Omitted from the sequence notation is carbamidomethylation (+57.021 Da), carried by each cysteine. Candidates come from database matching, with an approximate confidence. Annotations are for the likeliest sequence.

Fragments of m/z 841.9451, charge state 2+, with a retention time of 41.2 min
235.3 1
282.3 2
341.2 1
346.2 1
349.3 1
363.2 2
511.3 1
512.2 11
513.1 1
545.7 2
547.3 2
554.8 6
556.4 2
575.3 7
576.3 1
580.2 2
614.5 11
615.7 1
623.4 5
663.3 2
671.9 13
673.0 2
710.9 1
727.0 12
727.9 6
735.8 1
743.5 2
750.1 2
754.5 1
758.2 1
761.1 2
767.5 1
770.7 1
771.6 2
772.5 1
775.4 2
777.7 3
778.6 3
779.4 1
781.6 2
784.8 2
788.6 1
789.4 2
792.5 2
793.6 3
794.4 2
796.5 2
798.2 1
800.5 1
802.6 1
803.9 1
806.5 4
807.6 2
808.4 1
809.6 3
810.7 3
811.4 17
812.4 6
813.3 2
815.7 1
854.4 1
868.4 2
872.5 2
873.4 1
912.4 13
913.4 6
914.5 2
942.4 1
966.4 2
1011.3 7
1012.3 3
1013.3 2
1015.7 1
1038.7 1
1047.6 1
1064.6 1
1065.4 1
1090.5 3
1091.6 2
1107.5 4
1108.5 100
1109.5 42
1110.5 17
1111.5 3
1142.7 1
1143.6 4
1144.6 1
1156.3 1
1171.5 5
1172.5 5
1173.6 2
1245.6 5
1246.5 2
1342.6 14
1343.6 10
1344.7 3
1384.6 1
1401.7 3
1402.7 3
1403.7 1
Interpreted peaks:
- y2, 282.3
- y4, 512.2
- y4 M+1, 513.1
- a5, 547.3
- y10^2+, 554.8
- b5, 575.3
- b5 M+1, 576.3
- y11-H2O^2+, 614.5
- y11^2+, 623.4
- y12^2+, 671.9
- y13-H2O^2+, 727.0
- y14^2+, 792.5
- y7, 811.4
- y7 M+1, 812.4
- b8, 872.5
- b8 M+1, 873.4
- y8, 912.4
- y8 M+1, 913.4
- y10-H2O, 1090.5
- y10-H2O M+1, 1091.6
- y10, 1108.5
- y10 M+1, 1109.5
- a11, 1143.6
- b11, 1171.5
- y11, 1245.6
- y11 M+1, 1246.5
- y12, 1342.6
- y12 M+1, 1343.6
- b13, 1401.7
- b13 M+1, 1402.7
Match: VLQPHPVTPSDTETR[+6.0201] (very high)
PTMs: a heavy SILAC label on R15; Mass error: +1.5 ppm; Explained intensity: 67%; Backbone bonds with an ion: 8 of 14; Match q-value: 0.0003; Precursor neutral mass: 1681.876 Da; Order not shown by the fragments: L2-Q3, P6-V7, P9-D11, T12-E13, T14-R15

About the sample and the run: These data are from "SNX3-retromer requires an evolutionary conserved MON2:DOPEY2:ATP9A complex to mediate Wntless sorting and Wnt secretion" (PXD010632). Source organism: Homo sapiens. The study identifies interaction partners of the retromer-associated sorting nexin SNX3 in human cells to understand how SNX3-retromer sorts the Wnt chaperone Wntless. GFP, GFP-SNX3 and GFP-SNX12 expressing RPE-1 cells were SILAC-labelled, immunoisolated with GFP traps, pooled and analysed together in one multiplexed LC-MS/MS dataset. Recorded for this sample: strain: RPE-1; material: cell lysate; extract: GFP nanotrap immunoprecipitation; silac channels: GFP (light), GFP-SNX3 (medium), GFP-SNX12 (heavy). Peptides were generated by digestion with trypsin. Instrument: LTQ Orbitrap Velos, CID. Fragment tolerance: 0.5 m/z.